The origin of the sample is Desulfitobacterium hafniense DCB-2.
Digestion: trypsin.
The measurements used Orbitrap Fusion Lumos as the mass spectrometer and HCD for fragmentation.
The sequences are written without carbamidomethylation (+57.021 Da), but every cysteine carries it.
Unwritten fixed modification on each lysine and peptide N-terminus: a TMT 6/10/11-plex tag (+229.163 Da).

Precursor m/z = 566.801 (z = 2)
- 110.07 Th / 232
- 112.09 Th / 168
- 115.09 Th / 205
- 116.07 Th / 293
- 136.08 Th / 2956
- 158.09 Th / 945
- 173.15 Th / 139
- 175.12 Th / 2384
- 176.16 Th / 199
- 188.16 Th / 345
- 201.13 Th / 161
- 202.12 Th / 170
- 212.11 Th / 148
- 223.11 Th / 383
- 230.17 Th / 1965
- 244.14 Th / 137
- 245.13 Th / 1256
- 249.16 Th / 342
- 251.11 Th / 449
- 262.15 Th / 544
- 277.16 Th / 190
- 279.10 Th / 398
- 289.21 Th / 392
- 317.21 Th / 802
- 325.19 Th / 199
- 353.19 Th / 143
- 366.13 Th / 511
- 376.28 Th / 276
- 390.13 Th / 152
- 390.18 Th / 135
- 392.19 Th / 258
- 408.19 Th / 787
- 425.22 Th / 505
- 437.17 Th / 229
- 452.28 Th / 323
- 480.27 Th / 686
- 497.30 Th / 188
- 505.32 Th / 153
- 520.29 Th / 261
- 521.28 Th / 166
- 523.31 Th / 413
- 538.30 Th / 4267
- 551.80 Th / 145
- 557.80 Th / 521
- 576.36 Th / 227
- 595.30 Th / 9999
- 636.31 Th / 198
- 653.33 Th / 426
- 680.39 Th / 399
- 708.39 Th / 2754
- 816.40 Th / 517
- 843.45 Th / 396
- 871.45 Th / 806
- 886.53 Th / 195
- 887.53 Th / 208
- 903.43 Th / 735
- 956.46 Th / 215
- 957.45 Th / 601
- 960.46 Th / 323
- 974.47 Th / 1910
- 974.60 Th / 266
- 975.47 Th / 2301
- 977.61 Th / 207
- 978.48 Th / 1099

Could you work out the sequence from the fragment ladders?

The precursor appears at m/z 566.801 with charge 2+; its neutral mass is 1131.587 Da.

Here is the y series, read from the C-terminus and starting from water plus a proton (19.018):
y1 175.12: +156.10 = R
y2 262.15: +87.03 = S
y3 425.22: +163.07 = Y
y4 538.30: +113.08 = L/I
y5 653.33: +115.03 = D
y6 816.40: +163.07 = Y
What is left from the last y ion to MH+: 316.19 = S with the terminal +229.16

b ladder, read from the N-terminal end, beginning with a proton (1.007):
b1 317.21: +316.20 = S with the terminal +229.16
b2 480.27: +163.06 = Y
b3 595.30: +115.03 = D
b4 708.39: +113.09 = L/I
b5 871.45: +163.06 = Y
From the last b ion to the whole peptide (MH+, less water): 243.13 = a gap consistent with R + S

Peptide match SYDIYSR; calc. mass 1131.576 Da. The masses do not tell L from I, so that choice is not read from the ladders.

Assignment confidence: 0.99
Labelled peaks:
immonium R-NH3: 112.09
immonium Y: 136.08
y1-NH3: 158.09
y1: 175.12
int(YS-CO): 223.11
cleaved tag: 230.17
y2-H2O: 244.14
y2-NH3: 245.13
int(IY-CO): 249.16
int(YS): 251.11
y2: 262.15
int(IY): 277.16
int(YD): 279.10
a1: 289.21
b1: 317.21
int(YDI): 392.19
y3-NH3: 408.19
y3: 425.22
a2: 452.28
b2: 480.27
y4-H2O: 520.29
y4-NH3: 521.28
y4: 538.30
precursor-H2O^2: 557.80
b3: 595.30
y5-NH3: 636.31
y5: 653.33
a4: 680.39
b4: 708.39
y6: 816.40
a5: 843.45
b5: 871.45